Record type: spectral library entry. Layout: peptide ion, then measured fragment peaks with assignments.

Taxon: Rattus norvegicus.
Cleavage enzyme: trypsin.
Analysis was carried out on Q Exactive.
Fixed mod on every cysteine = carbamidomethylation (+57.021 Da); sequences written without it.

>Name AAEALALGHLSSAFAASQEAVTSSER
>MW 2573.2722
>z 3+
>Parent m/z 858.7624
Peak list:
[120.0805:7924] [imm F]
[129.1027:1576]
[143.0810:2456] [b2]
[175.1186:3691] [y1]
[216.0972:2434] [internal-SQ]
[219.1123:1445] [internal-AF]
[228.1357:3200]
[272.1252:3049] [b3]
[327.2019:1764]
[343.1594:2676] [b4]
[391.1965:2497] [y3]
[456.2427:1878] [b5]
[478.2232:4013] [y4]
[527.2830:1714] [b6]
[548.2648:1363]
[579.2744:9579] [y5]
[580.2676:2251]
[587.8220:1429] [b13-H2O++]
[678.3385:6093] [y6]
[685.3995:4165]
[749.3744:9999] [y7]
[834.4476:1457] [b9]
[878.4158:7963] [y8]
[947.5250:1489] [b10]
[1006.4725:3596] [y9]
[1036.4722:1328]
[1093.4966:6264] [y10]
[1094.5251:2925]
[1164.5293:3437] [y11]
[1165.5532:2362]
[1174.6262:1787] [b13-H2O]
[1192.6289:4045] [b13]
[1235.6058:1507] [y12]
[1339.6965:1957] [b14]
[1340.7207:1576]
[1410.7407:1849] [b15]
[1482.7627:1352]
$$$$
Estimated confidence: confident

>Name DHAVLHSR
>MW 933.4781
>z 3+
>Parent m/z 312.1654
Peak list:
[120.0800:910]
[129.1024:9999]
[130.0864:4292]
[136.0751:6645]
[136.0868:1095]
[143.1178:3032] [internal-AV-CO]
[147.1127:5644]
[155.1174:1380]
[157.1328:1410]
[158.0919:1728] [y1-NH3]
[166.0602:1257]
[171.1124:1691] [internal-AV]
[175.1181:8339] [y1]
[181.0974:1350]
[183.1115:2715]
[185.1287:1135]
[200.1087:1838] [y3++]
[209.1024:2257] [internal-HA]
[225.0970:2468] [a2]
[227.1144:2309]
[235.0831:1084] [b2-H2O]
[236.0675:1468]
[237.1344:1274]
[244.1392:1749] [y2-H2O]
[253.0922:5092] [b2]
[262.1518:9550] [y2]
[296.1955:2634]
[304.1588:1124]
[306.1205:1806] [b3-H2O]
[308.1689:1958] [internal-HAV]
[310.1749:8647]
[324.1293:5903] [b3]
[338.1822:2325] [internal-LHS]
[399.2080:6166] [y3]
[423.1960:2534] [b4]
[423.2621:1925]
[494.2932:6269]
[512.2963:4094] [y4]
[525.3110:2298]
$$$$
Estimated confidence: confident